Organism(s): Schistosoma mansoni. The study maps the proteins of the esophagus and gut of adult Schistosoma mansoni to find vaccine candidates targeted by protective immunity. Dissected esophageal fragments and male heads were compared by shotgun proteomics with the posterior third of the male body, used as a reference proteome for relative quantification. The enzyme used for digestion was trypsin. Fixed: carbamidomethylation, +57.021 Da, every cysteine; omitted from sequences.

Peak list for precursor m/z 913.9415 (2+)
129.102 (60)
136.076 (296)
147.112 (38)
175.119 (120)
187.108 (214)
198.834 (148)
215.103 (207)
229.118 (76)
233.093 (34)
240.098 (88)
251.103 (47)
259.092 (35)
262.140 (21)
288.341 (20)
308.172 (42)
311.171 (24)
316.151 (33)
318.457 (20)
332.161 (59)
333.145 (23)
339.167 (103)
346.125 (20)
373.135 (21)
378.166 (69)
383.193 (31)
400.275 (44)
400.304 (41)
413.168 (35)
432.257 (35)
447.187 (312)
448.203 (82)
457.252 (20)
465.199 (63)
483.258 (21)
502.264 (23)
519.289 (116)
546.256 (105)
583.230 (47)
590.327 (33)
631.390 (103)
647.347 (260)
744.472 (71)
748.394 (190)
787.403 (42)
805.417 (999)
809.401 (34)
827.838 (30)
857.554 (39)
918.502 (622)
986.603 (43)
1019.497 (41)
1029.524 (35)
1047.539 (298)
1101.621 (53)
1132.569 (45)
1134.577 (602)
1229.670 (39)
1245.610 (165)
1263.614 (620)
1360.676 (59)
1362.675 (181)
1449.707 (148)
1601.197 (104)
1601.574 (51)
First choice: DVYSVESELGTGASGTVR
Posterior probability: 0.99
Mods: none
Elemental formula: C76H123N21O31
Precursor mass error: -0.5 ppm
Matched intensity: 77%
Bond coverage: 14 of 17
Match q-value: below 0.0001
From protein: non-specific serine/threonine protein kinase (G4VIN1)
Marked peaks: 175.119 is y1 | 432.257 is y4 | 519.289 is y5 | 590.327 is y6 | 647.347 is y7 | 748.394 is y8 | 805.417 is y9 | 918.502 is y10 | 1047.539 is y11 | 1134.577 is y12 | 1263.614 is y13 | 1362.675 is y14 | 1449.707 is y15 | 215.103 is b2 | 378.166 is b3 | 465.199 is b4 | 502.264 is y5-NH3 | 787.403 is y9-H2O | 1029.524 is y11-H2O | 1245.610 is y13-H2O | 447.187 is b4-H2O | 546.256 is b5-H2O | 187.108 is a2 | 229.118 is int(VE) | 233.093 is int(YS-H2O) | 251.103 is int(YS) | 316.151 is int(SVE) | 346.125 is int(ESE) | 136.076 is immonium Y